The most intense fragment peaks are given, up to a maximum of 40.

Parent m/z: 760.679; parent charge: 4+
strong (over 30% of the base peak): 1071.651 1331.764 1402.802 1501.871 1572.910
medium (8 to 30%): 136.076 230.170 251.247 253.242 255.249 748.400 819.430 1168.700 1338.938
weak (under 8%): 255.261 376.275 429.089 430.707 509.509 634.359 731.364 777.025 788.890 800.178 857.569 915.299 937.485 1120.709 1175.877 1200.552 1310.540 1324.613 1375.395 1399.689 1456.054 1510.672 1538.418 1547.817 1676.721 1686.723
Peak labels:
* 376.28 = y1 +K(tmt)
* 634.36 = y3 +EE
* 748.40 = y4 +N
* 1071.65 = b7
* 1168.70 = b8 +P
* 1331.76 = b9 +Y
* 1402.80 = b10 +A
* 1501.87 = b11 +V
* 1572.91 = b12 +A
* 136.08 = Imm-Y
* 230.17 = cleaved tag
Top candidate: (tmt)-RLPFLTNPYAVAITSYALANEEK(tmt)
Est. probability: 90%
Modified residues: a TMT 6/10/11-plex tag on the N-terminus and a TMT 6/10/11-plex tag on K23; Bonds covered: 9 of 22; Protein match: Complement C3-like (A0A3Q2EAS2); Protein positions: 1169-1191; Neutral mass: 3038.687 Da; Residues whose order the peaks leave open: R1-N7, I13-A19

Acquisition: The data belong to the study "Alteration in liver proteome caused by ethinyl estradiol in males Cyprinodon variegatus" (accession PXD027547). The sample under study is from Cyprinodon variegatus. Recorded for this sample: run type: fraction series; material: liver; sex: male; TMT mix: 5 ethinyl estradiol 100 ng/L pools and 5 solvent control (DMSO) pools; time: 7 days exposure. The peptides result from digestion with trypsin. The mass spectrometer used for acquisition was LTQ Orbitrap Elite.